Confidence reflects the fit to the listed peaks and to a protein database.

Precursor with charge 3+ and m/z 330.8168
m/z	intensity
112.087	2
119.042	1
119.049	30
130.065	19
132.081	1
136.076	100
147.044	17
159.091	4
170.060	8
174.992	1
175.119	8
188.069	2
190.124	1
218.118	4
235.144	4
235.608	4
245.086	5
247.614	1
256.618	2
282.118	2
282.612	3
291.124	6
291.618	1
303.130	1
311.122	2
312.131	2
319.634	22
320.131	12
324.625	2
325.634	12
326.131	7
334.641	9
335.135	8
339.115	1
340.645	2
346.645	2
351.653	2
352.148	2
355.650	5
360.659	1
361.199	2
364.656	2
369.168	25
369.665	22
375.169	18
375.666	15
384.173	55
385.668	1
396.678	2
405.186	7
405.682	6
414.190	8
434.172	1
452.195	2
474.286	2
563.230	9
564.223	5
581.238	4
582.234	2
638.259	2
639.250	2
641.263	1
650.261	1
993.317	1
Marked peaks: immonium R-NH3 at 112.087 | immonium Y at 136.076 | immonium W at 159.091 | y1 at 175.119 | a2 at 235.144 | y4-H2O^2 at 312.131 | y5-H2O^2 at 355.650 | y2 at 361.199 | y5^2 at 364.656 | y6-H2O^2 at 405.186 | y6^2 at 414.190 | y3 at 474.286
Likeliest peptide: YVSELWR with a calcium ion in place of two protons (+37.947 Da) (unlocalised) [0.75]

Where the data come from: The sample was sourced from Arabidopsis thaliana. The sample: material: seedlings, 3 days old; strain: Col-0; genotype: pACTIN2::FLAG-eL18y transgenic; extract: anti-FLAG immunoprecipitate; method: in-gel digest, nanoLC-MS/MS Q Exactive. Cleavage enzyme: trypsin. The spectra were recorded with HCD fragmentation.